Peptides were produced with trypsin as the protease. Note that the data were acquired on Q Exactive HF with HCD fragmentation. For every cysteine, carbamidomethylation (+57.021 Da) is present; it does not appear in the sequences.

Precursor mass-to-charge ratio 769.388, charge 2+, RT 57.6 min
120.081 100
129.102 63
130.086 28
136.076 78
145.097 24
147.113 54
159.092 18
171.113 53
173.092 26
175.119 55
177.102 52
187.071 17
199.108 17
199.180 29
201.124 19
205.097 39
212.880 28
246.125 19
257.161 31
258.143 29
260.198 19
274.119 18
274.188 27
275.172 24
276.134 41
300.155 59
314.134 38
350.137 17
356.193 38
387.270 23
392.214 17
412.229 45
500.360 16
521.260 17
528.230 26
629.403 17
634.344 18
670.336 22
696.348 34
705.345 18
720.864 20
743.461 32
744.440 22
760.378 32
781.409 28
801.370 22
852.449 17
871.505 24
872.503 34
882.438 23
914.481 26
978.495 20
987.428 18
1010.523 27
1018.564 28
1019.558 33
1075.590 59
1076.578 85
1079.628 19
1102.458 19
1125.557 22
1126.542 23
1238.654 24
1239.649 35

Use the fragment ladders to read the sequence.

A precursor at m/z 769.388 with charge 2+ means a neutral mass of 1536.761 Da.

y ladder, read from the C-terminal end, beginning with water plus a proton (19.018):
y1 147.113: +128.095 = K
y2 275.172: +128.059 = Q
y3 412.229: +137.057 = H
y5 696.348: +284.119 = a gap that fits F + H (order open)
y6 882.438: +186.090 = W
y7 1010.523: +128.085 = K
y8 1125.557: +115.034 = D
The last y ion falls 412.21 short of MH+, which corresponds to residues not identified by this step

b-ion series, N-terminus onward, starting at 1.007 (a proton):
b2 199.108: +198.101 = a gap that fits P + T (order open)
b3 314.134: +115.026 = D
b5 528.230: +214.096 = a gap that fits D + V (order open)
b? 1126.542: +598.312 = residues not identified by this step
MH+ less water exceeds the last b ion by 393.22, corresponding to residues not identified by this step

Across the two ladders, b 314.134 to the complement of y 1125.557: 99.09 = V

Together the steps give <gap 198.101>DVDKW<gap 284.119>HQK, with each open stretch written as its mass.

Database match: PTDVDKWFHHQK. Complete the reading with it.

198.101 Da is PT, whose residues add up to 198.100.
284.119 Da is FH, whose residues add up to 284.127.
The whole peptide comes to 1536.747 Da, against 1536.761 measured.

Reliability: very strong, 99%
Fragment matches:
| m/z | ion |
|---|---|
| 120.08 | F immonium |
| 129.10 | y1-H2O |
| 147.11 | y1 |
| 171.11 | a2 |
| 412.23 | y3 |
| 314.13 | b3 |
| 696.35 | y5 |
| 760.38 | prec-H2O 2+ |
| 257.16 | y2-H2O |
| 258.14 | y2-NH3 |
| 130.09 | y1-NH3 |
| 1010.52 | y7 |
| 528.23 | b5 |
| 275.17 | y2 |
| 882.44 | y6 |
| 1126.54 | b9 |
| 670.34 | y10 2+ |
| 1125.56 | y8 |
| 720.86 | y11 2+ |
| 159.09 | W immonium |
| 199.11 | b2 |